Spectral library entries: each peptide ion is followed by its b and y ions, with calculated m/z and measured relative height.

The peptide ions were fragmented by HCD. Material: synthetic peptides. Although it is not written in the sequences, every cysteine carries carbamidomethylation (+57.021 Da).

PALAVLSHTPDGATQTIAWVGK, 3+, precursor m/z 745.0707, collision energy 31
147.113  7 y1+
169.097  100 b2+
204.134  37 y2+
282.181  46 b3+
303.203  32 y3+
353.218  38 b4+
395.235  15 b8++
445.758  25 b9++
452.287  24 b5+
489.282  21 y4+
560.319  24 y5+
565.371  9 b6+
580.309  6 b12++
615.828  8 b13++
666.351  8 b14++
672.351  20 y13++
673.403  16 y6+
722.875  25 y14++
730.381  6 b15++
774.451  26 y7+
780.904  13 b16++
789.462  6 b8+
791.405  7 y15++
834.921  21 y16++
890.509  19 b9+
902.509  12 y8+
940.997  15 y18++
976.515  21 y19++
1003.557  12 y9+
1033.057  26 y20++
1068.576  15 y21++
1131.616  9 y11+
1230.648  9 b13+
1343.695  39 y13+

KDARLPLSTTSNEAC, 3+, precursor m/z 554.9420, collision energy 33
179.048  100 y1+
244.129  2 b2+
250.086  18 y2+
315.166  1 b3+
379.128  1 y3+
397.748  1 b7++
441.264  1 b8++
471.267  1 b4+
491.788  3 b9++
542.311  4 b10++
584.352  2 b5+
585.828  4 b11++
642.849  9 b12++
707.370  9 b13++
742.889  3 b14++
794.488  2 b7+
881.520  1 b8+
982.568  1 b9+
1083.616  1 b10+
1170.648  1 b11+
1284.691  1 b12+

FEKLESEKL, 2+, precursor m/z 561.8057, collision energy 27
132.102  12 y1+
260.197  36 y2+
277.118  55 b2+
389.239  6 y3+
405.213  14 b3+
423.750  77 y7++
476.271  28 y4+
488.271  30 y8++
496.258  35 b8++
518.297  32 b4+
605.314  43 y5+
647.340  32 b5+
718.398  70 y6+
734.372  13 b6+
846.493  100 y7+
863.415  66 b7+
975.536  19 y8+
991.509  13 b8+

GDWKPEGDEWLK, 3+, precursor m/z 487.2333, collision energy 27
147.113  13 y1+
173.056  36 b2+
260.197  8 y2+
292.645  1 b5++
345.676  1 y5++
357.166  1 b6++
359.135  1 b3+
374.187  2 y6++
446.276  9 y3+
487.235  32 y8++
551.282  51 y9++
575.319  10 y4+
584.283  1 b5+
644.322  41 y10++
657.293  2 b11++
690.346  5 y5+
701.836  4 y11++
713.325  3 b6+
747.367  17 y6+
770.347  1 b7+
876.410  5 y7+
885.374  1 b8+
973.463  100 y8+
1014.416  1 b9+
1101.557  1 y9+

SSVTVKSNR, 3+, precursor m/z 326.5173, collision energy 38
175.071  9 b2+
175.119  100 y1+
252.648  3 y4++
302.182  3 y5++
376.194  56 y3+
504.289  84 y4+
603.357  31 y5+
704.405  28 y6+

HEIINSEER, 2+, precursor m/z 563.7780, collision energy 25
175.119  8 y1+
267.109  90 b2+
304.162  23 y2+
304.164  23 b5++
374.185  1 y6++
380.193  27 b3+
433.204  1 y3+
493.277  10 b4+
495.249  2 y8++
520.236  5 y4+
607.320  3 b5+
634.279  21 y5+
694.352  1 b6+
747.363  40 y6+
823.394  12 b7+
860.447  100 y7+
952.437  5 b8+
989.490  50 y8+

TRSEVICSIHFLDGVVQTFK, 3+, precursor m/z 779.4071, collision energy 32
147.113  29 y1+
258.156  2 b2+
294.181  29 y2+
343.695  2 b6++
345.188  2 b3+
395.229  32 y3+
467.227  5 b8++
474.231  10 b4+
523.287  17 y4+
573.299  14 b5+
592.298  100 b10++
622.356  17 y5+
645.846  40 y11++
665.832  53 b11++
686.383  32 b6+
721.424  2 y6+
722.374  24 b12++
778.446  30 y7+
779.888  52 b13++
808.398  54 b14++
846.414  9 b7+
857.933  52 b15++
893.473  40 y8+
907.467  28 b16++
933.446  37 b8+
971.496  13 b17++
1006.557  48 y9+
1022.020  6 b18++
1040.033  2 y18++
1046.530  86 b9+
1153.625  40 y10+
1183.589  16 b10+
1290.684  11 y11+
1330.657  2 b11+

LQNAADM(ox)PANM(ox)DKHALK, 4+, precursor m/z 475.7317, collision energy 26
147.113  4 y1+
234.650  1 y4++
242.150  12 b2+
260.197  2 y2+
298.698  1 y5++
331.234  2 y3+
356.193  4 b3+
380.866  11 y10+++
427.230  10 b4+
429.878  4 y11+++
468.220  2 y12+++
468.293  2 y4+
486.750  7 y8++
491.899  1 y13+++
498.267  5 b5+
515.578  1 y14+++
522.269  7 y9++
570.795  100 y10++
596.279  4 y16+++
596.388  2 y5+
613.294  27 b6+
644.313  5 y11++
701.826  6 y12++
711.415  1 y6+
737.345  5 y13++
760.329  2 b7+
772.863  1 y14++
972.493  1 y8+

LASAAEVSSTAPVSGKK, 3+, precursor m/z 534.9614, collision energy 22
147.113  1 y1+
185.128  25 b2+
272.160  3 b3+
308.195  2 y6++
343.198  1 b4+
343.713  1 y7++
419.261  1 y4+
437.753  1 y9++
481.269  2 y10++
543.277  2 b6+
595.325  5 y12++
615.382  8 y6+
630.843  12 y13++
642.346  1 b7+
666.362  8 y14++
686.420  1 y7+
709.878  100 y15++
745.396  24 y16++
787.467  1 y8+
874.499  1 y9+
961.531  2 y10+

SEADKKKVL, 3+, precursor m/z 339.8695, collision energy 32
132.102  100 y1+
217.082  96 b2+
231.170  30 y2+
288.119  10 b3+
308.231  63 y5++
359.265  32 y3+
365.745  35 y6++
401.263  41 y7++
465.785  10 y8++
487.360  54 y4+
615.455  17 y5+
730.482  7 y6+

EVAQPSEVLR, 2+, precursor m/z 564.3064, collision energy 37
175.119  17 y1+
229.118  22 b2+
288.203  5 y2+
300.155  5 b3+
302.177  1 y5++
350.703  11 y6++
387.271  11 y3+
428.214  1 b4+
516.314  4 y4+
603.346  11 y5+
612.299  1 b6+
700.399  100 y6+
828.457  7 y7+
899.495  22 y8+
998.563  1 y9+